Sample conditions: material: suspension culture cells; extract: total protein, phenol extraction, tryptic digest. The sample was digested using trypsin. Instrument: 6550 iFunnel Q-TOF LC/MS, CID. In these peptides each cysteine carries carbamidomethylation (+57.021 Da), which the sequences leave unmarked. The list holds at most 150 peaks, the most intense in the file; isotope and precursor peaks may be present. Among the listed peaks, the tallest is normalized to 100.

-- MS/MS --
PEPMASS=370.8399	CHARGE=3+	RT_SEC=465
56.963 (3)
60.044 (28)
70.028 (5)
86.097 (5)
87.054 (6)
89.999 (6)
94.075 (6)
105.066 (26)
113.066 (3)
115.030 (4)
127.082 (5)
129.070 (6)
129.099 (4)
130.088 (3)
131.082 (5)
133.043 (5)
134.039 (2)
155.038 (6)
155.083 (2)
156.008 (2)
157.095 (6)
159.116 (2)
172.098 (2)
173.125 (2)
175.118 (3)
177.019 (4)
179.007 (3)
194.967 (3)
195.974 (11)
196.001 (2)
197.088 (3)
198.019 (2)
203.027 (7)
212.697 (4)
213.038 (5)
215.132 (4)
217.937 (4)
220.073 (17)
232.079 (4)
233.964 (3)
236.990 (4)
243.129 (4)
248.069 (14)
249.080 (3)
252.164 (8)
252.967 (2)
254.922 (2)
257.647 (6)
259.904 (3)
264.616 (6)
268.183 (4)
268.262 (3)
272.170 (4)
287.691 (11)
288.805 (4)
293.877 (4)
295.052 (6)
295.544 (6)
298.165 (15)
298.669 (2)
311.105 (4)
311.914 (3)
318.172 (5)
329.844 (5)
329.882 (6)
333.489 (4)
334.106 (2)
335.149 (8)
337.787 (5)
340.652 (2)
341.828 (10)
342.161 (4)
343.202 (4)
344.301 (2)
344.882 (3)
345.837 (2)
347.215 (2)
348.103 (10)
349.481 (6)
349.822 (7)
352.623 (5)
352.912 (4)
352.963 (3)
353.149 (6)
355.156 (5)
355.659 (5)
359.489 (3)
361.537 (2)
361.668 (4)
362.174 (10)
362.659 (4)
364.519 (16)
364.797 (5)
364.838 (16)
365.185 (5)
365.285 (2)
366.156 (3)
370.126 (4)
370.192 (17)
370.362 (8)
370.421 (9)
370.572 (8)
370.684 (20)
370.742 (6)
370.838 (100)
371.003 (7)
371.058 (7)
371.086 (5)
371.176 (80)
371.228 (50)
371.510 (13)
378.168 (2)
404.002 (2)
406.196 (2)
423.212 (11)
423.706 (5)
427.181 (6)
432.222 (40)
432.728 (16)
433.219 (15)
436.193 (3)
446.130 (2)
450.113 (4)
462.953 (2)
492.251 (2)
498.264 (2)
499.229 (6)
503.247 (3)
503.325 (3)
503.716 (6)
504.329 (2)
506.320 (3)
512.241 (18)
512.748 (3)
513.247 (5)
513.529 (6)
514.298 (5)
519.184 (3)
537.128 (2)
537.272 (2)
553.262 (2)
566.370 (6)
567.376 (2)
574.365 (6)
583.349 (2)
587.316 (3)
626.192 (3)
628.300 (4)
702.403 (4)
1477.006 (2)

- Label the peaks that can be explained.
  y1 +R: 175.12
y4 +SLK: 503.33
y4++: 252.16
y5 +A: 574.37
y5++: 287.69
y7++ +CE: 432.22
y8++ +C: 512.24
y8+++: 341.83
b2 +SC: 248.07
y6-H2O++: 343.20
y7-H2O++: 423.21
y7-NH3++: 423.71
y8-NH3++: 503.72
a1: 60.04
a2: 220.07
precursor-H2O+++: 364.84
precursor+++: 370.84
L/I immonium: 86.10
C(cam) immonium: 133.04
y8+++ M+1: 342.16
y4 M+1: 504.33
y8++ M+1: 512.75

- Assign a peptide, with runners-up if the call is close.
  SCCEASLKR - high